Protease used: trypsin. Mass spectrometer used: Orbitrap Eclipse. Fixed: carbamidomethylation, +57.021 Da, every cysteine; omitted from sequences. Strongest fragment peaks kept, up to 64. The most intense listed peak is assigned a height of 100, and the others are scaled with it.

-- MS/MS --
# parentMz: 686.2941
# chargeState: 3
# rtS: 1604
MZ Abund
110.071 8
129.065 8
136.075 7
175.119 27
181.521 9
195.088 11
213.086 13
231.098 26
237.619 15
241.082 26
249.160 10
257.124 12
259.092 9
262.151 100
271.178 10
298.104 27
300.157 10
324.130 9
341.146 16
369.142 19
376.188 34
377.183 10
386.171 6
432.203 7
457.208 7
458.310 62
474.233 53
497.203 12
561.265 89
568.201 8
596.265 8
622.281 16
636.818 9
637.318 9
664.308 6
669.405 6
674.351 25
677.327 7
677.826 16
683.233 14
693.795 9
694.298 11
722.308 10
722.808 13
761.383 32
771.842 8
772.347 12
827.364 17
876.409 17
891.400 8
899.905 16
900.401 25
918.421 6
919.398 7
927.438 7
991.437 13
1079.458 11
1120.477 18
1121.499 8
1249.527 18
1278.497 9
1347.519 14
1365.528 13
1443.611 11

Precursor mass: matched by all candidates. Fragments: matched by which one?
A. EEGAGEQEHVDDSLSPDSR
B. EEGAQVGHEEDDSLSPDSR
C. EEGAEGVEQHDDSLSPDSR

(B)
b and y ions matched to peaks: 12 for A, 18 for B and 12 for C.

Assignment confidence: 99%
Matched peaks: immonium H = 110.071, internal GA = 129.065, y1 = 175.119, internal GH = 195.088, internal PD = 213.086, a2 = 231.098, y4 2+ = 237.619, b2-H2O = 241.082, internal GAQ = 257.124, b2 = 259.092, y2 = 262.151, b3-H2O = 298.104, internal GHE = 324.130, b4-H2O = 369.142, y3 = 377.183, internal EGAQ = 386.171, y4-NH3 = 457.208, y4 = 474.233, b5-H2O = 497.203, y5 = 561.265, b6-H2O = 596.265, y6 = 674.351, y12 2+ = 693.795, y12 2+ isotope = 694.298, y13 2+ = 722.308, y13 2+ isotope = 722.808, y7 = 761.383, y14 2+ = 771.842, y14 2+ isotope = 772.347, y15-NH3 2+ = 827.364, y8 = 876.409, y17 2+ = 899.905, y17 2+ isotope = 900.401, b9-H2O = 919.398, y9 = 991.437, y10 = 1120.477, y11 = 1249.527, b12-H2O = 1278.497, b13-H2O = 1365.528, y13 = 1443.611